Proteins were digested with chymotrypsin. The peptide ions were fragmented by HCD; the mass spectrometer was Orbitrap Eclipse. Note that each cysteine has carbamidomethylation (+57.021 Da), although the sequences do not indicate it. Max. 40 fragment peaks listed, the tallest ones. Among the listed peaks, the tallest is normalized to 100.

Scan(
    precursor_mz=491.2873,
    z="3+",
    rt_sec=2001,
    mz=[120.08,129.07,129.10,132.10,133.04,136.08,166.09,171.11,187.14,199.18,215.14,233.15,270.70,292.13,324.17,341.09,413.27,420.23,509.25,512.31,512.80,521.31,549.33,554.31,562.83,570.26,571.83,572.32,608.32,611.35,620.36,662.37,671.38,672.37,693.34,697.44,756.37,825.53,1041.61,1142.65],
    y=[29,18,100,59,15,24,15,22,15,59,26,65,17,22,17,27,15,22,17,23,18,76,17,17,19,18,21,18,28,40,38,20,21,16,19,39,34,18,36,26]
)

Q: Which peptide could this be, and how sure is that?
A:
#1 KRLGIEKTDPTTL	99%

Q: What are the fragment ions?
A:
y(1)	132.10
internal LG	171.11
y(2)-18	215.14
y(2)	233.15
b(7)(2+)	413.27
b(9)-18(2+)	512.31
b(9)(2+)	521.31
b(11)-18(2+)	611.35
b(11)(2+)	620.36
b(12)-17(2+)	662.37
b(6)	697.44
b(7)	825.53
b(9)	1041.61

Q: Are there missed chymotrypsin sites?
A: 1, after L3.

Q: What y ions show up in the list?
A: y1 and y2.